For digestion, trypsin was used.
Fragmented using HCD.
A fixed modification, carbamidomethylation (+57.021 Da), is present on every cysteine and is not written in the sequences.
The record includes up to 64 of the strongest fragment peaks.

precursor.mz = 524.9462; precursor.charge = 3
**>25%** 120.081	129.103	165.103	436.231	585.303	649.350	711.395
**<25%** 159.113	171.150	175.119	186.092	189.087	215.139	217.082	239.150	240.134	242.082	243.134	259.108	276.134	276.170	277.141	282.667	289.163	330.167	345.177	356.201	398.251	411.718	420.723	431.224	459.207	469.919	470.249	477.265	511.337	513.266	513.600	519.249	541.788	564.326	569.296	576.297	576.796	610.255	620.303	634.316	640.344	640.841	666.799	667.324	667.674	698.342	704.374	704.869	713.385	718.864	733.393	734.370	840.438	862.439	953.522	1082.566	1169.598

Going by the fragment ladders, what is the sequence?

The precursor's neutral mass is 1571.817 Da, given m/z 524.9462 and charge 3+.

y ions: C-terminus first, starting mass water plus a proton (19.018):
y1 175.119: +156.101 = R
y2 289.163: +114.044 = N
y3 436.231: +147.068 = F
y4 564.326: +128.095 = K
y5 711.395: +147.069 = F
y6 840.438: +129.043 = E
y7 953.522: +113.084 = L/I
y8 1082.566: +129.044 = E
y9 1169.598: +87.032 = S
How far from the last y ion to MH+? 403.23 = residues not identified by this step

From a start of one proton (1.007), the b ions read from the N-terminal end:
b2 276.134: +275.127 = a mass that would fit F + Q, or K + M(+15.99)
b(n) 620.303: +344.169 = residues not identified by this step
b(n) 733.393: +113.090 = L/I
b(n) 862.439: +129.046 = E

Joining the ladders at b 276.134 and y 1169.598: 128.10 = K

Putting the steps together: [275.127 Da]KSELEFKFNR. This is not a full sequence. Any L could be I.

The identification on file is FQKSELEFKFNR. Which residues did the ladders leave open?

FQ accounts for the 275.127 gap (calc. 275.127).
Total: 1571.810 Da calculated, 1571.817 Da from the precursor.

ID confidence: 99%
Peak assignments: 120.081: immonium F, 175.119: y1, 189.087: internal SE-CO, 215.139: internal EL-CO, 217.082: internal SE, 243.134: internal EL, 259.108: b2-NH3, 276.134: b2, 276.170: internal FK, 282.667: y4++, 289.163: y2, 330.167: internal SEL, 345.177: internal KSE, 356.201: y5++, 411.718: y6-H2O++, 420.723: y6++, 436.231: y3, 459.207: internal SELE, 477.265: y7++, 519.249: internal ELEF, 541.788: y8++, 564.326: y4, 576.297: y9-H2O++, 576.796: y9-H2O++ M+1, 585.303: y9++, 620.303: b5, 640.344: y10-H2O++, 640.841: y10-NH3++, 649.350: y10++, 704.374: y11-H2O++, 704.869: y11-NH3++, 711.395: y5, 713.385: y11++, 733.393: b6, 840.438: y6, 862.439: b7, 953.522: y7, 1082.566: y8, 1169.598: y9